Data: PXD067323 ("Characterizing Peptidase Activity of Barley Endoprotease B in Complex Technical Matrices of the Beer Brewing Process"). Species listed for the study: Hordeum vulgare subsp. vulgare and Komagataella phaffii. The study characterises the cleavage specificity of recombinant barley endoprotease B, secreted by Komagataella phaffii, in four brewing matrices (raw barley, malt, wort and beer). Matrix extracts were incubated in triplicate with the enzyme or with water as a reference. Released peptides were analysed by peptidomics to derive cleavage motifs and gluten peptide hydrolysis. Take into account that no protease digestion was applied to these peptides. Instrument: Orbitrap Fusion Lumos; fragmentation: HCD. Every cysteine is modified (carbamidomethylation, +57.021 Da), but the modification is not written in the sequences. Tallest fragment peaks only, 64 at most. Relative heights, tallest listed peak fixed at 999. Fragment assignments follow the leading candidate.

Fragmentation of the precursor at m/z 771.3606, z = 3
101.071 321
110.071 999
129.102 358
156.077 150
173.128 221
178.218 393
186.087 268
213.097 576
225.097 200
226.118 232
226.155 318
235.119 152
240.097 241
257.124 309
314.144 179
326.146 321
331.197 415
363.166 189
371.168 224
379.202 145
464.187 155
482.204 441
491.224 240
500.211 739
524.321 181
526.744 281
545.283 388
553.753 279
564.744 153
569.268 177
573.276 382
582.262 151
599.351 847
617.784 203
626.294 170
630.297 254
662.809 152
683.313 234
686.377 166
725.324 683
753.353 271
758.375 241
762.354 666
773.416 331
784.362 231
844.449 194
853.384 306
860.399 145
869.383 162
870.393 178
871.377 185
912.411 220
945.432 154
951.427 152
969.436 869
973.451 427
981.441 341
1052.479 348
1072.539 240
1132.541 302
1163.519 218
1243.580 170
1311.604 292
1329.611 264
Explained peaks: y11 1132.54, b2 +HS 225.10, b3 +T 326.15, b5 +SS 500.21, b7 +PQ 725.32, b7++ 363.17, b8 +Q 853.38, b9 +Q 981.44, b9++ 491.22, b10 +A 1052.48, b10++ 526.74, y12-NH3 1243.58, b5-H2O 482.20, b11-NH3 1163.52, b11-NH3++ 582.26, internal-AQG 257.12, immonium Q 101.07, immonium H 110.07
Potential peptides:
- HSTSSPQQQAQGCQASSPKQGL, probability 0.90
Calculated mass: 2311.0611 Da; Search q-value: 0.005; Neutral mass: 2311.060 Da; Residues the ladder does not order: H1-S2, P6-Q7, G12-L22